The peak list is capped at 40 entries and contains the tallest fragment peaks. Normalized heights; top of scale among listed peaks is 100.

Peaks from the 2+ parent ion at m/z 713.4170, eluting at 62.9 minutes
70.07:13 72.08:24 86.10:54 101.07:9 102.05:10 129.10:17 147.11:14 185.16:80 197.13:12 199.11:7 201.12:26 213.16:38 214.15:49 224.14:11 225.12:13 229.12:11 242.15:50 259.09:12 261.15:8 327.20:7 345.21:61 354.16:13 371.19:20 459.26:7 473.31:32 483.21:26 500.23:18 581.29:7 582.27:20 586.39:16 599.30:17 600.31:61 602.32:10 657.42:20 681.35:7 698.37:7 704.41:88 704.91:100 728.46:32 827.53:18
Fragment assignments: 147.11 = y1 +K; 345.21 = y3 +PT; 473.31 = y4 +K; 586.39 = y5 +I; 657.42 = y6 +A; 728.46 = y7 +A; 827.53 = y8 +V; 242.15 = b2 +QL; 371.19 = b3 +E; 500.23 = b4 +E; 599.30 = b5 +V; 698.37 = b6 +V; 129.10 = y1-H2O; 327.20 = y3-H2O; 224.14 = b2-H2O; 225.12 = b2-NH3; 354.16 = b3-NH3; 483.21 = b4-NH3; 581.29 = b5-H2O; 582.27 = b5-NH3; 681.35 = b6-NH3; 101.07 = a1; 214.15 = a2; 704.41 = prec-H2O++; 704.91 = prec-NH3++; 199.11 = int(PT); 201.12 = int(EV-CO); 229.12 = int(EV); 259.09 = int(EE); 70.07 = imm(P); 72.08 = imm(V); 86.10 = imm(L/I); 102.05 = imm(E)
Potential peptides:
1. QLEEVVAAIKPTK 0.99
Mods: none
Formula: C64H112N16O20
Mass error: -3.1 ppm
Intensity explained: 79%
Cleavages seen: 10 of 12
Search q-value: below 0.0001
Organism: Cryptococcus neoformans
Residues whose order the peaks leave open: Q1-L2, P11-T12

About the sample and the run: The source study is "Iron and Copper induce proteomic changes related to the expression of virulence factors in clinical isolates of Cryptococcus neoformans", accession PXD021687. The sample was obtained from Cryptococcus neoformans VNI. Cells were broken by bead beating in lysis buffer and the cytoplasmic extract was cleaned on a concentrator gel. Proteins were reduced, alkylated and digested in-gel with trypsin. Label-free nanoLC-MS/MS was run on an EASY-nLC1000 with a Q Exactive HF. The sample: strain: clinical isolate 2807 (VNI); material: cytoplasmic protein extract of yeast cells; medium: minimal medium. The proteins underwent trypsin digestion. What were the spectra measured on? Q Exactive HF.